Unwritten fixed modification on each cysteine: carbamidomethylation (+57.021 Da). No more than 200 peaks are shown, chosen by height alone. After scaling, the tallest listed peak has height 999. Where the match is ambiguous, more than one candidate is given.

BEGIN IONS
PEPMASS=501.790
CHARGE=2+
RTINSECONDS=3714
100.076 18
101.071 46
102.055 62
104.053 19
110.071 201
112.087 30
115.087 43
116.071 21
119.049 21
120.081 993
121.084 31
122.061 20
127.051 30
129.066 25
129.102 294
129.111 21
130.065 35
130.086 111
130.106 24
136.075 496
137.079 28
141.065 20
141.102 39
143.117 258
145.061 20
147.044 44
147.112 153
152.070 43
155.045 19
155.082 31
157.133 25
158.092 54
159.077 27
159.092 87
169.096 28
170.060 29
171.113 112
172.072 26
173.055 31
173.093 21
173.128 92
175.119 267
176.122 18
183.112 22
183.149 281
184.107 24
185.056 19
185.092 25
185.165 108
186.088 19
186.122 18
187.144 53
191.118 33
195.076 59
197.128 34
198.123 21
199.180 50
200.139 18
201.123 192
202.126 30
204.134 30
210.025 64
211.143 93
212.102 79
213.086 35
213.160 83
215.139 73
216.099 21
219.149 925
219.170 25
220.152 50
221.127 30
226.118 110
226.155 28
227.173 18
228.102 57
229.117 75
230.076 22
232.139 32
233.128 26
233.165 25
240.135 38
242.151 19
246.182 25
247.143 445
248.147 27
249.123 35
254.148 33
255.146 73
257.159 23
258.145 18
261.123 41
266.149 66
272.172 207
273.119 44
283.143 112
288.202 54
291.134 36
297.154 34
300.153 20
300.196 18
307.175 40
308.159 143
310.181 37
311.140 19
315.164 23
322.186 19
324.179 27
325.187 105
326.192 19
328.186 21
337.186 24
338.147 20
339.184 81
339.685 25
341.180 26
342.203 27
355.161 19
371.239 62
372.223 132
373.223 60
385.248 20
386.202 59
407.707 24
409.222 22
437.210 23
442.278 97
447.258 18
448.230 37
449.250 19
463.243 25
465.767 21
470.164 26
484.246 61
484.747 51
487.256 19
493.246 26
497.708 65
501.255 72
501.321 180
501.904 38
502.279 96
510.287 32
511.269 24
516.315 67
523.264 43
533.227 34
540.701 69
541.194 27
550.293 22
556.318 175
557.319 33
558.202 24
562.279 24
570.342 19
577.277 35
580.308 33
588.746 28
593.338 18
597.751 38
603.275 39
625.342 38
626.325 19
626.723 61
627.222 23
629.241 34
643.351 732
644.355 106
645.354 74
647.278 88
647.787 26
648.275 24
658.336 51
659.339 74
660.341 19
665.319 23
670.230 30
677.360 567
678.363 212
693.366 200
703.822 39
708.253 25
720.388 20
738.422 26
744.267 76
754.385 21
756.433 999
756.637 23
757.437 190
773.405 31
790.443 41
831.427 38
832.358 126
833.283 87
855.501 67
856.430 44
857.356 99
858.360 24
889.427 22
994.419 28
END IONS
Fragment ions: y1 +R 175.12, y2 +P 272.17, y3 +V 371.24, y4 +A 442.28, y5 +N 556.32, y6 +S 643.35, y7 +I 756.43, y8 +V 855.50, b2 +FV 247.14, b4 +IS 447.26, y1-NH3 158.09, y2-NH3 255.15, y6-H2O 625.34, y6-NH3 626.33, y7-H2O 738.42, a2 219.15, internal AV-CO 143.12, internal AV 171.11, internal IS-CO 173.13, internal IS-H2O 183.11, internal VI-CO 185.17, internal NA 186.09, internal VP 197.13, internal IS 201.12, internal VI 213.16, internal SNA 273.12, internal ISN-H2O 297.15, internal ISN 315.16, internal ISNA 386.20, imm(R-NH3) 112.09, imm(F) 120.08, imm(F) 13C 121.08, y1 13C 176.12, internal IS 13C 202.13, a2 13C 220.15, b2 13C 248.15, y5 13C 557.32, y6 13C 644.36, y6 13C2 645.35, y7 13C 757.44
Proposed peptide: FVISNAVPR
Confidence in the match: firm
Monoisotopic mass: 1001.5658 Da; Share of listed intensity explained: 45%; Precursor neutral mass: 1001.565 Da

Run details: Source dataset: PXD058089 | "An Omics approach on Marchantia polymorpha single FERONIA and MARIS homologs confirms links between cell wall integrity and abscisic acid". This sample is of Marchantia polymorpha origin. Sample details: run type: fraction series; material: thallus with rhizoids; pooled conditions: Tak-1, Tak-2, Mpfer-1, Mpmri-1; extract: strong cation exchange fractionation; fraction: SCX fraction 8. The proteins underwent trypsin digestion. Peptides were fragmented with HCD and the spectra were recorded on Q Exactive Plus.